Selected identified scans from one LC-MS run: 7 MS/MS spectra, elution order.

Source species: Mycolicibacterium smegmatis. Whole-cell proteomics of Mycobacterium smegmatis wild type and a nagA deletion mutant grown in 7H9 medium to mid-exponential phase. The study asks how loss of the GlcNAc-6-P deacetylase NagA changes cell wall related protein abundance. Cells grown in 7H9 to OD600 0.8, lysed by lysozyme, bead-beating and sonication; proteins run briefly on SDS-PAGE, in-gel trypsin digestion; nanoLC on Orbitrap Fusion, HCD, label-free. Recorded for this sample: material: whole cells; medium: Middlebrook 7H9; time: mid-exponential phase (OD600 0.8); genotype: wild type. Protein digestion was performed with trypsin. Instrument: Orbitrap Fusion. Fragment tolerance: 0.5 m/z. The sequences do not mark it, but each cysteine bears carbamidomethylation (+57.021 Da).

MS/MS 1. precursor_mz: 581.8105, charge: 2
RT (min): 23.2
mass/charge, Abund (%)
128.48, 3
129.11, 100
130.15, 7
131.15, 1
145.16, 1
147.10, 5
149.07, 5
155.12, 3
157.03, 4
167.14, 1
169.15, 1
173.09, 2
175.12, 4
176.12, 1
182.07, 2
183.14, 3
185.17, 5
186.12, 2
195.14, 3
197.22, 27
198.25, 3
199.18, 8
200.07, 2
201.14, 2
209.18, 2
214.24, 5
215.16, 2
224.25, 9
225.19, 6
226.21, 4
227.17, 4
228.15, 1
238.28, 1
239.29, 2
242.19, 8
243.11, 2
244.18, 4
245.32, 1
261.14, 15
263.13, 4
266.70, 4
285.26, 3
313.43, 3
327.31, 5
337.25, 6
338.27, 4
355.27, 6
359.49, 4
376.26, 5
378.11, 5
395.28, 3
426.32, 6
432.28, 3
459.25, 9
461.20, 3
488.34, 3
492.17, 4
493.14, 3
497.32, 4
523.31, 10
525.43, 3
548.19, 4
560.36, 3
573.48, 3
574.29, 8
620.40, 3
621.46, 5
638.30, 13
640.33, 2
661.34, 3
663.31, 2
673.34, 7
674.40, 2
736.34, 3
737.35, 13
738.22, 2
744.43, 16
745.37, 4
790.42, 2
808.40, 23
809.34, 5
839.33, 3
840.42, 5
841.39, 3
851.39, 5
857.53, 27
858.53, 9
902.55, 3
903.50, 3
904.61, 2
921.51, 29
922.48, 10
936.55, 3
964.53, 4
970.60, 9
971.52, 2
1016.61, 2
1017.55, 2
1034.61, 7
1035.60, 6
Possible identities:
- KIIAVDM(+15.99)DNK | 99%
Precursor error: +0.1 ppm | Backbone bonds with an ion: 9 of 9 | Protein: Zinc-dependent alcohol dehydrogenase AdhE2 (adhE2, I7GBX4) | Residues the ladder does not order: none
Fragment matches: 129.11 y1-H2O | 147.10 y1 | 214.24 a2 | 224.25 b2-H2O | 242.19 b2 | 244.18 y2-NH3 | 261.14 y2 | 327.31 a3 | 337.25 b3-H2O | 355.27 b3 | 376.26 y3 | 426.32 b4 | 523.31 y4 | 525.43 b5 | 638.30 y5 | 737.35 y6 | 738.22 y6 M+1 | 790.42 y7-H2O | 808.40 y7 | 809.34 y7 M+1 | 902.55 b8 | 903.50 y8-H2O | 904.61 y8-H2O M+1 | 921.51 y8 | 922.48 y8 M+1 | 1034.61 y9 | 1035.60 y9 M+1

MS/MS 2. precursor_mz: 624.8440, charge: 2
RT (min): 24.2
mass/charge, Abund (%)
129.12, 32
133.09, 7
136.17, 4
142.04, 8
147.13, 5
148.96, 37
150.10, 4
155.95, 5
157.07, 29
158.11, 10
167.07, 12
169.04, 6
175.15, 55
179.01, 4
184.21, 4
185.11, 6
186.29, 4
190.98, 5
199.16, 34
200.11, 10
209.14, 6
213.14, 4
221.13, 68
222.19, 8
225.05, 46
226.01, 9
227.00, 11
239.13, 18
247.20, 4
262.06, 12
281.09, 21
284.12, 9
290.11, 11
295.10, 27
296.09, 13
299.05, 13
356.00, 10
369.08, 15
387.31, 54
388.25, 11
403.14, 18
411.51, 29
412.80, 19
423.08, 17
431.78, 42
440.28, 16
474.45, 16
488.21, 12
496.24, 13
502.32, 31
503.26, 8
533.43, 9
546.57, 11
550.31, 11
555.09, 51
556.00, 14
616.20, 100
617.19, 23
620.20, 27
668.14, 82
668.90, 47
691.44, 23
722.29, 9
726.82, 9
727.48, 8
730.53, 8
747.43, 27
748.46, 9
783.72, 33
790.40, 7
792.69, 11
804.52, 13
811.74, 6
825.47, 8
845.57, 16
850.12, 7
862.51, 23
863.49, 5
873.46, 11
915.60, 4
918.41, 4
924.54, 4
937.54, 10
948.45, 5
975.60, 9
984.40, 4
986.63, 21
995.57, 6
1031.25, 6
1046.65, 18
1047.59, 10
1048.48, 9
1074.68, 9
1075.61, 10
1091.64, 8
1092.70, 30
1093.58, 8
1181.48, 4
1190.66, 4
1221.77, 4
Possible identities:
- RPAVHADDLVR | 99%
Precursor error: -0.0 ppm | Backbone bonds with an ion: 8 of 10 | Protein: Glutamate 5-kinase (proB, A0R148) | Residues the ladder does not order: H5-D7
Fragment matches: 129.12 a1 | 157.07 y1-H2O | 175.15 y1 | 387.31 y3 | 388.25 y3 M+1 | 431.78 b8²⁺ | 502.32 y4 | 503.26 y4 M+1 | 616.20 precursor-H2O²⁺ | 747.43 b7 | 748.46 b7 M+1 | 825.47 y7 | 862.51 b8 | 863.49 b8 M+1 | 924.54 y8 | 975.60 b9 | 995.57 y9 | 1046.65 a10 | 1074.68 b10 | 1075.61 y10-NH3 | 1092.70 y10 | 1093.58 y10 M+1

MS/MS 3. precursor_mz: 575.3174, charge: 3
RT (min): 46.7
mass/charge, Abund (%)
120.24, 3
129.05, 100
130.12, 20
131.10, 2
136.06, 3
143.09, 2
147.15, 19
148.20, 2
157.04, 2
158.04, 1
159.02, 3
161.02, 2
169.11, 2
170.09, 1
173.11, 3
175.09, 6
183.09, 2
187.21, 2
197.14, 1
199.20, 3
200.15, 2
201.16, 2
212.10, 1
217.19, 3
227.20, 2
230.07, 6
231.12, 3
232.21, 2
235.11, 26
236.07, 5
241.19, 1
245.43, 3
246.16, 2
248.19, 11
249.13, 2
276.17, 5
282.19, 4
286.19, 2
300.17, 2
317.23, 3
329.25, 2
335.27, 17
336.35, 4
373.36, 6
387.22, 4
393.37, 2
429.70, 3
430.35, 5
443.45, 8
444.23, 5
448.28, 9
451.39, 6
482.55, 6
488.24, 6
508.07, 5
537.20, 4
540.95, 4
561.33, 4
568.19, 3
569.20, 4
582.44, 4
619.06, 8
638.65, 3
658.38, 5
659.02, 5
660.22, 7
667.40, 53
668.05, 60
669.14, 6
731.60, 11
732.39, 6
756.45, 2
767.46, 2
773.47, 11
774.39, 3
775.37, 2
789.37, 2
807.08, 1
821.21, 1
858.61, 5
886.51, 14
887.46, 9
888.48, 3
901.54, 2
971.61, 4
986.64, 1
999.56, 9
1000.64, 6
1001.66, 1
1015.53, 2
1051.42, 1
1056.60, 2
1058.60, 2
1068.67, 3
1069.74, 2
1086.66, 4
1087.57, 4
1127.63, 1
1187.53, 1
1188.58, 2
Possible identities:
- DFKPYRNELIISTK | 99%
Precursor error: -0.1 ppm | Backbone bonds with an ion: 8 of 13 | Protein: Oxidoreductase, aldo/keto reductase family (MSMEI_6564, I7FNY1) | Residues the ladder does not order: D1-F2, Y5-L9
Fragment matches: 120.24 F immonium | 129.05 y1-H2O | 136.06 Y immonium | 147.15 y1 | 235.11 a2 | 248.19 y2 | 317.23 y3-H2O | 335.27 y3 | 430.35 y4-H2O | 448.28 y4 | 488.24 b4 | 561.33 y5 | 582.44 b9²⁺ | 619.06 y10²⁺ | 667.40 y11²⁺ | 731.60 y12²⁺

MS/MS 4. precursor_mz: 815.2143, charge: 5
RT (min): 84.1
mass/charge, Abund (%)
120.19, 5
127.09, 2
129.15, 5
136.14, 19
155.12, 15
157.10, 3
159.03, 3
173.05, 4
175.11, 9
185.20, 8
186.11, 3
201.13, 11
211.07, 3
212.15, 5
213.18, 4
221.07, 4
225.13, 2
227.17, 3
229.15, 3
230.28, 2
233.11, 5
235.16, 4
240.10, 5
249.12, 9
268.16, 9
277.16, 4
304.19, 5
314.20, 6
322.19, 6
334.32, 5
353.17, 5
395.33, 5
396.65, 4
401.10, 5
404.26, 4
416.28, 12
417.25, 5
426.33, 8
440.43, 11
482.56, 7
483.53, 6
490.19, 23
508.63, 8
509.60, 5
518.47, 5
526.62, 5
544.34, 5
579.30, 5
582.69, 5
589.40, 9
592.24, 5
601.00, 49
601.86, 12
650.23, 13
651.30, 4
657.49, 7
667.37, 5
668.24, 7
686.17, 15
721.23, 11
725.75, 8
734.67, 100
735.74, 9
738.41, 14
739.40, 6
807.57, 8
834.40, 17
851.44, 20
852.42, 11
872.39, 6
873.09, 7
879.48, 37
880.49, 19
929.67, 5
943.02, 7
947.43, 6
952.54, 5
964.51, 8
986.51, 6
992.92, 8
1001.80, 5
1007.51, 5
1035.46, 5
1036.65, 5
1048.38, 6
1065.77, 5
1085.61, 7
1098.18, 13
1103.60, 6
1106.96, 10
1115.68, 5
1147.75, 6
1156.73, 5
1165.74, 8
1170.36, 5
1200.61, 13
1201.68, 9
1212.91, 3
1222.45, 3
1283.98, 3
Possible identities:
- QHSENAALIAEFLDGHPAVQTVLYPGLPSHPNHDVAAR | 99%
Precursor error: +0.0 ppm | Backbone bonds with an ion: 14 of 37 | Protein: Cystathionine gamma-synthase (metB, I7GDT7) | Residues the ladder does not order: Q1-S3, E4-A6, E11-T21, V22-Y24, G26-L27, S29-H30, P31-D34, V35-A37
Fragment matches: 120.19 F immonium | 136.14 Y immonium | 157.10 y1-H2O | 175.11 y1 | 229.15 y2-NH3 | 249.12 b2-NH3 | 353.17 b3 | 416.28 y4 | 426.33 b8²⁺ | 440.43 y8²⁺ | 601.00 y11²⁺ | 650.23 b6-NH3 or y6-H2O | 667.37 b6 | 686.17 y13²⁺ | 721.23 b7-NH3 | 734.67 y14²⁺ | 738.41 b7 | 739.40 b7 M+1 | 834.40 b8-NH3 | 851.44 b8 | 852.42 b8 M+1 | 879.48 y8 | 880.49 y8 M+1 | 964.51 b9 | 1035.46 b10 | 1103.60 y10 | 1115.68 b21²⁺ | 1200.61 y11 | 1201.68 y11 M+1

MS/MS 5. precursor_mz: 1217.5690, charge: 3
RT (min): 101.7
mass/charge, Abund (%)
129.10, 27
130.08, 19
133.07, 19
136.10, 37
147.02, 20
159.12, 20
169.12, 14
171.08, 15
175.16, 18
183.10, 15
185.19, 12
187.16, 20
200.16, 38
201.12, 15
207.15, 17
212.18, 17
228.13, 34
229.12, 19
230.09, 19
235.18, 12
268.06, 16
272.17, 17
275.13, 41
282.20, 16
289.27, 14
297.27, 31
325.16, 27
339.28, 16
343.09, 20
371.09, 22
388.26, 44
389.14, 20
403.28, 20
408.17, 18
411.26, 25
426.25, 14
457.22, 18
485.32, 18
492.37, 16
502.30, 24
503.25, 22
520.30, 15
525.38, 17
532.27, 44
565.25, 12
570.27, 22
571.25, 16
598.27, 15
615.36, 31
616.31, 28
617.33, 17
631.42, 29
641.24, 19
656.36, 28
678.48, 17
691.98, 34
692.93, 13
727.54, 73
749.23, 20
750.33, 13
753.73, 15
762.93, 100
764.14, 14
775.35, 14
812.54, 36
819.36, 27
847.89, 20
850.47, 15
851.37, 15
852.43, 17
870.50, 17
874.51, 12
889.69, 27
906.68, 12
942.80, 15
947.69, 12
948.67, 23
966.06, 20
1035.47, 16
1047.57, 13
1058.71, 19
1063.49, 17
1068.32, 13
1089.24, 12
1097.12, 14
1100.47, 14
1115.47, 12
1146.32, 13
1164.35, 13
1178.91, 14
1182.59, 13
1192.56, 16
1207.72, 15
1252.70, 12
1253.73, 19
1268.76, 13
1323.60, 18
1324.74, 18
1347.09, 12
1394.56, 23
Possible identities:
- AYPGGLTYSGHPLACAAAVATINAMEDEGMVENAAK | 90%
Precursor error: +0.0 ppm | Backbone bonds with an ion: 11 of 35 | Protein: Adenosylmethionine--8-amino-7-oxononanoate transaminase (MSMEG_2450, A0QV52) | Residues the ladder does not order: A1-Y2, P3-N23, D27-E28, G29-M30
Fragment matches: 129.10 y1-H2O | 136.10 Y immonium | 147.02 y1 | 200.16 y2-H2O | 207.15 a2 | 235.18 b2 | 272.17 y3-NH3 | 289.27 y3 | 403.28 y4 | 532.27 y5 | 631.42 y6 | 819.36 y8 | 1063.49 y10 | 1192.56 y11 | 1323.60 y12 | 1324.74 y12 M+1 | 1394.56 y13

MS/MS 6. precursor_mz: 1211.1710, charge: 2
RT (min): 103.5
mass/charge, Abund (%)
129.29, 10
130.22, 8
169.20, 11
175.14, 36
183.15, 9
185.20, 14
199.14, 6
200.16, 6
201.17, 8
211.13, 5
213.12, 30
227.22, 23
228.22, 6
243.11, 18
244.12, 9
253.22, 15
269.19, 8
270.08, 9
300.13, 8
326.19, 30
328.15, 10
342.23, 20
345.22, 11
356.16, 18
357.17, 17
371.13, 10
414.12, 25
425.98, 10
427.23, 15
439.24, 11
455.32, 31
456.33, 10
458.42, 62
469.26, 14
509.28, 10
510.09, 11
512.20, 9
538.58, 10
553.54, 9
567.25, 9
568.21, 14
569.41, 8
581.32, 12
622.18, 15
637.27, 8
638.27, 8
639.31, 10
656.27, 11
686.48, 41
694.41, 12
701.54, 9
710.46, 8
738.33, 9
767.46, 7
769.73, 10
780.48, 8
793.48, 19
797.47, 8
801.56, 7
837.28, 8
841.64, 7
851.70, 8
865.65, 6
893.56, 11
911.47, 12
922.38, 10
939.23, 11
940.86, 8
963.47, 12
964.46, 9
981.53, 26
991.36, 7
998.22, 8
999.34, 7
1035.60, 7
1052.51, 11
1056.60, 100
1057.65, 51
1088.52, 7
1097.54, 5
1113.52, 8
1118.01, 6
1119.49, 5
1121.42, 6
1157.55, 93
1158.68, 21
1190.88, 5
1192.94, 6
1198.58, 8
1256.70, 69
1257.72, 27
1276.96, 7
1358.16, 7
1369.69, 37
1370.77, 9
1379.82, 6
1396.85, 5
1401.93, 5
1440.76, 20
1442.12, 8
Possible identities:
- VLLELGGNNAAIVTPSADLDLAVR | 99%
Precursor error: -0.0 ppm | Backbone bonds with an ion: 13 of 23 | Protein: aldehyde dehydrogenase (NAD(+)) (pcd, I7G4T8) | Residues the ladder does not order: V1-L2, L5-A10, P15-A17, L19-D20, A22-V23
Fragment matches: 175.14 y1 | 185.20 a2 | 213.12 b2 | 326.19 b3 | 345.22 y3 | 427.23 a4 | 455.32 b4 | 456.33 b4 M+1 | 458.42 y4 | 686.48 y6 | 801.56 y7 | 893.56 b9-NH3 | 963.47 b10-H2O | 981.53 b10 | 1035.60 b11-NH3 | 1052.51 b11 | 1056.60 y10 | 1057.65 y10 M+1 | 1157.55 y11 | 1158.68 y11 M+1 | 1256.70 y12 | 1257.72 y12 M+1 | 1369.69 y13 | 1370.77 y13 M+1 | 1440.76 y14

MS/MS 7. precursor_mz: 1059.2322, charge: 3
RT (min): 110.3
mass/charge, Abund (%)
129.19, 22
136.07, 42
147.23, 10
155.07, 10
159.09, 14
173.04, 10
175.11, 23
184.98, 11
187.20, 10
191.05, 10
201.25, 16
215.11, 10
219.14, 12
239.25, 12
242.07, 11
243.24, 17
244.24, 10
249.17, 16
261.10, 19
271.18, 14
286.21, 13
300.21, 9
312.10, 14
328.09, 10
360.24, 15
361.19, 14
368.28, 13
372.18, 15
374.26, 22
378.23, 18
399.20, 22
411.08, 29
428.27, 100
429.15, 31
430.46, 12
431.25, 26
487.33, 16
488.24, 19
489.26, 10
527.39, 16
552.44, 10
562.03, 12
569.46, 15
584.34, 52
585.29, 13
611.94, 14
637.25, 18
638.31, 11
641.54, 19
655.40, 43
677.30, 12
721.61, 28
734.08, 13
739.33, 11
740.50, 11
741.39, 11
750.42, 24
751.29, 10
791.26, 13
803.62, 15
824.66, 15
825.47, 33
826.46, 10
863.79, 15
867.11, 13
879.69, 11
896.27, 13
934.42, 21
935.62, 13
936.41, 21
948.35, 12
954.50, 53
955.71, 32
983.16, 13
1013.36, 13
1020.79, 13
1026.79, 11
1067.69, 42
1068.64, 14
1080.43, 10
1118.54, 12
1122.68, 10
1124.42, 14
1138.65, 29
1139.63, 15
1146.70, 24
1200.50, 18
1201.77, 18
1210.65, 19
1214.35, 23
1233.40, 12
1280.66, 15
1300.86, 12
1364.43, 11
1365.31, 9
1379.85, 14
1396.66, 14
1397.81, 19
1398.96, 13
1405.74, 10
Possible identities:
- YLTALGMPAVEAHEAELVAAALEGLAGVPGVR | 99%
Precursor error: +0.0 ppm | Backbone bonds with an ion: 14 of 31 | Protein: Cysteine desulfurase (csd, I7FDC2) | Residues the ladder does not order: Y1-T3, L5-M7, P8-L17, G24-L25, P29-V31
Fragment matches: 136.07 Y immonium | 175.11 y1 | 249.17 a2 | 360.24 b3-H2O | 378.23 b3 | 428.27 y4 | 429.15 y4 M+1 | 431.25 b4-H2O | 527.39 y5 | 584.34 y6 | 585.29 y6 M+1 | 655.40 y7 | 750.42 b7 | 751.29 b7 M+1 | 825.47 y9 | 826.46 y9 M+1 | 954.50 y10 | 1067.69 y11 | 1068.64 y11 M+1 | 1138.65 y12 | 1139.63 y12 M+1 | 1280.66 y14 | 1364.43 y28²⁺ | 1379.85 y15